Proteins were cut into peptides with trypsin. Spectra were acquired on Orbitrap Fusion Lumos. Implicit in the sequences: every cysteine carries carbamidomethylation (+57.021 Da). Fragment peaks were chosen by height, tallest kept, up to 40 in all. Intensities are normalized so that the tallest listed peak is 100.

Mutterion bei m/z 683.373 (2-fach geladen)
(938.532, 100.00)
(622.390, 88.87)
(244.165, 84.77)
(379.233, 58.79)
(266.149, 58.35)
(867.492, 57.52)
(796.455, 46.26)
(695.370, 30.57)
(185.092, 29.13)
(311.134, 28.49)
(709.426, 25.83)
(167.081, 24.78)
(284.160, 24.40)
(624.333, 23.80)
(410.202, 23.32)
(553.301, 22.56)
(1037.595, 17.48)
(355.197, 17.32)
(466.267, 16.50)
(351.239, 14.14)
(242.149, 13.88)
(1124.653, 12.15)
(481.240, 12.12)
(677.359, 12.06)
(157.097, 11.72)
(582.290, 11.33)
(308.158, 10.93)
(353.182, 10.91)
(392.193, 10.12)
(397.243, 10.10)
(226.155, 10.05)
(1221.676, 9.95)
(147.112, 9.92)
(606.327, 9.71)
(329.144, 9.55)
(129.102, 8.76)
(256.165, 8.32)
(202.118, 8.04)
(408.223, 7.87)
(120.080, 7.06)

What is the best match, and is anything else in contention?
GSPSVAASSPPAIPK (0.99)

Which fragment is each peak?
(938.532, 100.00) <y10>
(622.390, 88.87) <y6>
(244.165, 84.77) <y2>
(379.233, 58.79) <PPAI internal>
(266.149, 58.35) <PPA internal>
(867.492, 57.52) <y9>
(796.455, 46.26) <y8>
(695.370, 30.57) <n/a>
(185.092, 29.13) <SP internal>
(311.134, 28.49) <b4-18>
(709.426, 25.83) <y7>
(167.081, 24.78) <SP-18 internal>
(284.160, 24.40) <PSV internal>
(624.333, 23.80) <n/a>
(410.202, 23.32) <b5-18>
(553.301, 22.56) <n/a>
(1037.595, 17.48) <y11>
(355.197, 17.32) <PSVA internal>
(466.267, 16.50) <n/a>
(351.239, 14.14) <n/a>
(242.149, 13.88) <VAA internal>
(1124.653, 12.15) <n/a>
(481.240, 12.12) <b6-18>
(677.359, 12.06) <n/a>
(157.097, 11.72) <SP-28 internal>
(582.290, 11.33) <n/a>
(308.158, 10.93) <n/a>
(353.182, 10.91) <SPPA internal>
(392.193, 10.12) <n/a>
(397.243, 10.10) <n/a>
(226.155, 10.05) <y2-18>
(1221.676, 9.95) <y13>
(147.112, 9.92) <y1>
(606.327, 9.71) <n/a>
(329.144, 9.55) <b4>
(129.102, 8.76) <y1-18>
(256.165, 8.32) <n/a>
(202.118, 8.04) <n/a>
(408.223, 7.87) <n/a>
(120.080, 7.06) <n/a>

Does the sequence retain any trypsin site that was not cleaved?
There are none.

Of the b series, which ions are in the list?
b4.